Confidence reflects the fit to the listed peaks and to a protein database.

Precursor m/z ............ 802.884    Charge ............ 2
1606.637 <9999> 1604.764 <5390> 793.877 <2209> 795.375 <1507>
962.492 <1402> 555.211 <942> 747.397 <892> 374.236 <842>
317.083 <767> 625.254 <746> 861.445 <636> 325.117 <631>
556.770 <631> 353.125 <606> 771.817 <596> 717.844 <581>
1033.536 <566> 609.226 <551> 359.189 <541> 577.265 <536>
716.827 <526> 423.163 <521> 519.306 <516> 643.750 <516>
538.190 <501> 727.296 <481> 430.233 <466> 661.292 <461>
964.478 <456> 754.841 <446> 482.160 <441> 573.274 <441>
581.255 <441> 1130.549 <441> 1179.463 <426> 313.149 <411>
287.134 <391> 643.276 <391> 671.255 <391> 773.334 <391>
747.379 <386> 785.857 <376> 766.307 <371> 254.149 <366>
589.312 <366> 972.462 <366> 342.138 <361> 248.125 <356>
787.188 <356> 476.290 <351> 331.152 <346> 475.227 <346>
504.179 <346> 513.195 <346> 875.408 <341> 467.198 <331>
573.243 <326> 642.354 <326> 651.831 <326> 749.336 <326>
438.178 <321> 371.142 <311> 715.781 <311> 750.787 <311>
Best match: GNNTANATNSANTVQK (high, 90%)
Molecular formula: C62H105N23O27
Theoretical neutral mass: 1603.7550 Da
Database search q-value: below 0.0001
Residues the ladder does not order: G1-N6, S10-T13, V14-K16
Peaks accounted for: {"374.236": "y3", "555.211": "b6-NH3", "642.354": "y6-H2O", "643.276": "b7", "651.831": "y13-NH3++", "727.296": "b8-NH3", "747.397": "y7", "793.877": "precursor-H2O++", "861.445": "y8", "962.492": "y9", "1033.536": "y10", "1130.549": "y11-NH3", "1604.764": "precursor"}

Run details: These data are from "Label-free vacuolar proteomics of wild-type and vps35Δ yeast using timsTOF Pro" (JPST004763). The sample was obtained from Saccharomyces cerevisiae. Sample details: strain: BY4741; material: isolated vacuoles; genotype: wild type; time: stationary phase. Proteins were digested with trypsin. Note that the instrument was timsTOF Pro.